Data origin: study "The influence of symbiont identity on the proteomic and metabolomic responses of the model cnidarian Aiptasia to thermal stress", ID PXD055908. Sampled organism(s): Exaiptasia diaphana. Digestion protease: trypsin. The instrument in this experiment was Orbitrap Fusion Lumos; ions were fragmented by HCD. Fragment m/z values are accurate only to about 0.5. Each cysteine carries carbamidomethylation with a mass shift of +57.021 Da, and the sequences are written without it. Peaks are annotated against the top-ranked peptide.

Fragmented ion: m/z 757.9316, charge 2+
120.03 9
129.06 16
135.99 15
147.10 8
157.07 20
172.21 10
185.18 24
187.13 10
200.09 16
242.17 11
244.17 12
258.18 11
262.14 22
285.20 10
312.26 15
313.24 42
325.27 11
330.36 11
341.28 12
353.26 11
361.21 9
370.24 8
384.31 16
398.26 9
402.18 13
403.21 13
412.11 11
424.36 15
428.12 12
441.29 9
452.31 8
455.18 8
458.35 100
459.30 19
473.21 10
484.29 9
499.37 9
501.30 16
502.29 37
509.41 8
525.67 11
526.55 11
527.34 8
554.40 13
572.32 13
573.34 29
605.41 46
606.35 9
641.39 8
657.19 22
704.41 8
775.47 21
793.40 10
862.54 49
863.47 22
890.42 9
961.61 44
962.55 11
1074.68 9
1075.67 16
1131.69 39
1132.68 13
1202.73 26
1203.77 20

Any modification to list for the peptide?
No, none.

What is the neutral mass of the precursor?
By the relation M = (m/z − 1.00728) × 2, M is 1513.849 Da.

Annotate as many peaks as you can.
immonium F at 120.03, y1-H2O at 129.06, y1 at 147.10, b2 at 185.18, y2-H2O at 244.17, y2 at 262.14, a3 at 285.20, b3 at 313.24, y3 at 361.21, b4 at 384.31, b5-NH3 at 424.36, b5 at 441.29, y4 at 458.35, y4 13C at 459.30, b6 at 554.40, y5 at 605.41, y5 13C at 606.35, y6 at 704.41, y7 at 775.47, y8 at 862.54, y8 13C at 863.47, y9 at 961.61, y9 13C at 962.55, y10 at 1074.68, y11 at 1131.69, y11 13C at 1132.68, y12 at 1202.73, y12 13C at 1203.77

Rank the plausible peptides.
ALQAGLVSAVFPVDK (99%)

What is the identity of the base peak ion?
m/z 458.35 is assigned as y4, that is, the last 4 residues (PVDK), charge 1+.

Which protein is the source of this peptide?
Enoyl-CoA hydratase, mitochondrial (A0A913Y3E0), residues 207 to 221.

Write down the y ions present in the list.
y1, y2, y3, y4, y5, y6, y7, y8, y9, y10, y11 and y12.